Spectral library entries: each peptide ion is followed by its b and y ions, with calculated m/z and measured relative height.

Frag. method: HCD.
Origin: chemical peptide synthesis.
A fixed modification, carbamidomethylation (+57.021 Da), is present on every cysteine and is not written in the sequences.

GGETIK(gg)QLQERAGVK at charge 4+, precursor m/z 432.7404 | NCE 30
mz 450.77 intens 999 y8^2
mz 635.86 intens 979 y10^2
mz 514.80 intens 959 y9^2
mz 115.05 intens 719 b2
mz 394.22 intens 619 y7^2
mz 147.11 intens 589 y1
mz 424.25 intens 350 y10^3
mz 787.44 intens 340 y7
mz 345.14 intens 270 b4
mz 244.09 intens 260 b3
mz 659.38 intens 250 y6
mz 495.62 intens 240 y12^3
mz 461.94 intens 190 y11^3
mz 692.41 intens 190 y11^2
mz 246.18 intens 170 y2
mz 900.53 intens 150 y8
mz 458.22 intens 110 b5
mz 330.20 intens 100 y6^2
mz 700.36 intens 100 b6
mz 742.93 intens 100 y12^2
mz 530.34 intens 90 y5
mz 538.64 intens 90 y13^3
mz 374.24 intens 80 y4
mz 828.42 intens 70 b7
mz 1028.58 intens 70 y9
mz 414.71 intens 50 b7^2

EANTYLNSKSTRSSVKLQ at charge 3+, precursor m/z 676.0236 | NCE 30
mz 147.08 intens 999 y1
mz 724.41 intens 480 y13^2
mz 260.16 intens 470 y2
mz 805.95 intens 450 y14^2
mz 883.96 intens 390 b16^2
mz 667.87 intens 290 y12^2
mz 503.29 intens 260 y9^2
mz 388.26 intens 250 y3
mz 940.50 intens 230 b17^2
mz 610.85 intens 210 y11^2
mz 913.49 intens 210 y16^2
mz 856.47 intens 180 y15^2
mz 567.34 intens 170 y10^2
mz 661.39 intens 130 y6
mz 819.91 intens 120 b15^2
mz 201.09 intens 110 b2
mz 315.13 intens 110 b3
mz 1005.57 intens 110 y9
mz 416.18 intens 70 b4
mz 1133.66 intens 60 y10

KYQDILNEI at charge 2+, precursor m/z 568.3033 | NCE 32
mz 648.34 intens 999 b5
mz 761.42 intens 599 b6
mz 132.10 intens 569 y1
mz 535.25 intens 440 b4
mz 875.46 intens 420 b7
mz 1004.50 intens 300 b8
mz 420.22 intens 220 b3
mz 292.17 intens 100 b2
mz 502.76 intens 100 b8^2
mz 261.14 intens 90 y2
mz 375.19 intens 90 y3
mz 324.67 intens 30 b5^2
mz 381.21 intens 30 b6^2
mz 438.23 intens 20 b7^2

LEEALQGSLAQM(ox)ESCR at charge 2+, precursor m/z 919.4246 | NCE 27
mz 1154.49 intens 999 y10
mz 1282.55 intens 500 y11
mz 897.36 intens 450 y7
mz 443.21 intens 370 b4
mz 826.32 intens 280 y6
mz 243.13 intens 260 b2
mz 556.30 intens 240 b5
mz 1097.47 intens 240 y9
mz 372.18 intens 190 b3
mz 1010.44 intens 180 y8
mz 684.36 intens 160 b6
mz 1395.64 intens 150 y12
mz 422.18 intens 120 y3
mz 551.22 intens 100 y4
mz 641.78 intens 60 y11^2
mz 828.41 intens 60 b8
mz 175.12 intens 50 y1
mz 335.15 intens 50 y2
mz 741.38 intens 50 b7
mz 1012.53 intens 50 b10
mz 1595.72 intens 50 y14
mz 1466.67 intens 40 y13
mz 941.49 intens 30 b9
mz 1140.59 intens 20 b11
mz 1503.70 intens 20 b14

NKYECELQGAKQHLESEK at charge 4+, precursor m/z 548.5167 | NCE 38
mz 136.07 intens 999 immonium Y
mz 147.11 intens 759 y1
mz 824.32 intens 729 b6
mz 363.19 intens 679 y3
mz 605.31 intens 639 y5
mz 563.80 intens 609 y10^2
mz 492.23 intens 599 y4
mz 742.37 intens 579 y6
mz 535.25 intens 450 b4
mz 695.28 intens 390 b5
mz 870.43 intens 320 y7
mz 998.53 intens 280 y8
mz 684.37 intens 250 y12^2
mz 1126.59 intens 240 y10
mz 406.21 intens 220 b3
mz 627.83 intens 200 y11^2
mz 276.16 intens 180 y2
mz 499.77 intens 170 y8^2
mz 828.90 intens 150 y14^2
mz 937.41 intens 130 b7

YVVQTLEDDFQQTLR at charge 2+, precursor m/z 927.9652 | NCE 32
mz 263.14 intens 999 b2
mz 1151.53 intens 689 y9
mz 1365.66 intens 669 y11
mz 1264.62 intens 480 y10
mz 1022.49 intens 440 y8
mz 792.44 intens 330 y6
mz 907.46 intens 250 y7
mz 175.12 intens 200 y1
mz 389.25 intens 200 y3
mz 362.21 intens 180 b3
mz 1493.72 intens 180 y12
mz 517.31 intens 160 y4
mz 645.37 intens 130 y5
mz 1592.79 intens 110 y13
mz 288.20 intens 100 y2
mz 591.31 intens 70 b5
mz 490.27 intens 60 b4
mz 747.37 intens 20 y12^2
mz 683.34 intens 10 y11^2
mz 704.40 intens 10 b6
mz 833.44 intens 10 b7

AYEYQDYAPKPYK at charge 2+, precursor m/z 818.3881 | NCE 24
mz 632.38 intens 999 y5
mz 407.23 intens 929 y3
mz 981.50 intens 889 y8
mz 701.34 intens 819 y11^2
mz 235.11 intens 809 b2
mz 364.15 intens 809 b3
mz 1272.63 intens 739 y10
mz 1109.56 intens 729 y9
mz 636.82 intens 609 y10^2
mz 703.41 intens 609 y6
mz 866.48 intens 559 y7
mz 1004.40 intens 400 b8
mz 1401.67 intens 400 y11
mz 770.30 intens 280 b6
mz 782.87 intens 270 y12^2
mz 527.21 intens 230 b4
mz 933.36 intens 190 b7
mz 147.11 intens 140 y1
mz 655.27 intens 120 b5
mz 1229.55 intens 100 b10
mz 310.18 intens 90 y2
mz 535.32 intens 90 y4
mz 555.28 intens 70 y9^2
mz 1489.66 intens 70 b12

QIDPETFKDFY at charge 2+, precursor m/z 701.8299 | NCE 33
mz 1046.48 intens 999 y8
mz 572.27 intens 822 y4
mz 182.08 intens 644 y1
mz 719.34 intens 644 y5
mz 523.75 intens 564 y8^2
mz 820.39 intens 548 y6
mz 242.15 intens 403 b2
mz 329.15 intens 387 y2
mz 1161.51 intens 290 y9
mz 357.18 intens 258 b3
mz 475.22 intens 210 y7^2
mz 949.43 intens 177 y7
mz 684.32 intens 81 b6
mz 831.39 intens 64 b7
mz 444.18 intens 48 y3
mz 1074.51 intens 32 b9
mz 583.27 intens 16 b5

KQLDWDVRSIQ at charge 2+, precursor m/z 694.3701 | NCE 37
mz 602.36 intens 999 y5
mz 1131.58 intens 969 y9
mz 903.47 intens 929 y7
mz 1018.50 intens 689 y8
mz 717.39 intens 410 y6
mz 1259.64 intens 330 y10
mz 503.29 intens 260 y4
mz 257.16 intens 120 b2
mz 370.24 intens 110 b3
mz 485.27 intens 90 b4
mz 885.45 intens 40 b7
mz 786.38 intens 30 b6
mz 147.08 intens 20 y1
mz 671.35 intens 20 b5

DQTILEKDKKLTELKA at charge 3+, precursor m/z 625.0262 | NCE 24
mz 815.49 intens 999 y14^2
mz 465.80 intens 624 y8^2
mz 244.09 intens 500 b2
mz 708.43 intens 500 y12^2
mz 764.97 intens 375 y13^2
mz 771.92 intens 375 b13^2
mz 828.46 intens 375 b14^2
mz 331.23 intens 250 y3
mz 943.47 intens 250 b8
mz 218.15 intens 125 y2
mz 345.14 intens 125 b3
mz 587.36 intens 125 y10^2
mz 600.34 intens 125 b10^2

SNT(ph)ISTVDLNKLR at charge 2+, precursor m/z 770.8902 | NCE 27
mz 1045.60 intens 999 y9
mz 758.45 intens 260 y6
mz 958.57 intens 240 y8
mz 383.10 intens 170 b3
mz 579.85 intens 150 y10^2
mz 857.52 intens 150 y7
mz 643.42 intens 120 y5
mz 1158.68 intens 120 y10
mz 202.08 intens 80 b2
mz 175.12 intens 60 y1
mz 288.20 intens 50 y2
mz 523.30 intens 50 y9^2
mz 530.34 intens 50 y4
mz 496.18 intens 40 b4
mz 583.21 intens 40 b5
mz 670.35 intens 40 y11^2
mz 416.30 intens 30 y3
mz 727.37 intens 20 y12^2
mz 1366.66 intens 20 b12